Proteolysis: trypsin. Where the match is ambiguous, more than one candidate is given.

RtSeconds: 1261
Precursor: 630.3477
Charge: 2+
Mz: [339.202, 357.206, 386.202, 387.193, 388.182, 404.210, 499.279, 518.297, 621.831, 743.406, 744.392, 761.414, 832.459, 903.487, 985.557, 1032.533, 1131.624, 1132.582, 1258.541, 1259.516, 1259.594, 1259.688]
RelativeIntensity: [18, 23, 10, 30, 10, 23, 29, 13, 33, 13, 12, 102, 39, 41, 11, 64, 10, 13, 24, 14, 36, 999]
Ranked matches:
1. KVEAAPFLQEK: confident
Modified residues: none; Monoisotopic mass: 1258.6921 Da; Matched intensity: 92%; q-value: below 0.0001
Annotated peaks: {"y3": 404.210, "y6": 761.414, "y7": 832.459, "y8": 903.487, "y9": 1032.533, "b3": 357.206, "b5": 499.279, "b7": 743.406, "y3-H2O": 386.202, "y3-NH3": 387.193, "y6-NH3": 744.392, "b3-H2O": 339.202, "precursor-NH3^2": 621.831, "precursor": 1259.688}